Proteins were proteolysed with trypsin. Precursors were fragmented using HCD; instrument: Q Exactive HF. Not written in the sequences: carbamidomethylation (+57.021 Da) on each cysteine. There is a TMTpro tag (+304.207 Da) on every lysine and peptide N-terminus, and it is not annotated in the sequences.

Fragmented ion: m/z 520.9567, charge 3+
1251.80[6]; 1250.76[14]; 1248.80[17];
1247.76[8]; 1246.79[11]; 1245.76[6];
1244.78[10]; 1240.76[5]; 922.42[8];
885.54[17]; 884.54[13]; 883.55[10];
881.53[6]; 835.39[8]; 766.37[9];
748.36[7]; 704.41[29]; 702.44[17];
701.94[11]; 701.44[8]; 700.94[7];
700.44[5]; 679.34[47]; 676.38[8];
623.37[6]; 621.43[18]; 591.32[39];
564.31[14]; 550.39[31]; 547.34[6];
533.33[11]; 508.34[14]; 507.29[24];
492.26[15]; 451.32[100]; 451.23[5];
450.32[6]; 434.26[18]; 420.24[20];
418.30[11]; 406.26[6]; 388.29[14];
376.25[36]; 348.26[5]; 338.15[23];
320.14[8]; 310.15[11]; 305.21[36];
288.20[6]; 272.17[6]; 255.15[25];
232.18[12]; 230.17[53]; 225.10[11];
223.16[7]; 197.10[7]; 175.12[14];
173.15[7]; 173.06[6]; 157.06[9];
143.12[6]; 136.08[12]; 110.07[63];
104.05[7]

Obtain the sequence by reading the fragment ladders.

At charge 3+, a precursor m/z of 520.9567 gives a neutral mass of 1559.848 Da.

y series, read from the C-terminus, beginning at water plus a proton (19.018):
y1 451.32: +432.30 = K(+304.21)
y2 550.39: +99.07 = V
y3 621.43: +71.04 = A
Last y ion to MH+: 939.43 = residues not identified by this step

In the b series, reading runs from the N-terminus and begins at a proton (1.007):
b1 376.25: +375.24 = A with the terminal +304.21
b2 507.29: +131.04 = M
b3 564.31: +57.02 = G
b4 679.34: +115.03 = D
b5 766.37: +87.03 = S

The complement of y 621.43 lies 174.06 from b 766.37: maybe S + S

These singly charged ions give only part of the sequence: AMGDS{174.06}AVK.

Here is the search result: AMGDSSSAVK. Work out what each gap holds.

SS accounts for the 174.06 gap (calc. 174.064).
Its calculated mass is 1559.847 Da, and the precursor gives 1559.848.

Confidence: high, 99%
Peak annotations: {"y1": 451.32, "y2": 550.39, "y3": 621.43, "b1": 376.25, "b2": 507.29, "b3": 564.31, "b4": 679.34, "b5": 766.37, "b5-H2O": 748.36, "b6-H2O": 835.39, "b7-H2O": 922.42, "a1": 348.26, "M immonium": 104.05, "intact tag": 305.21}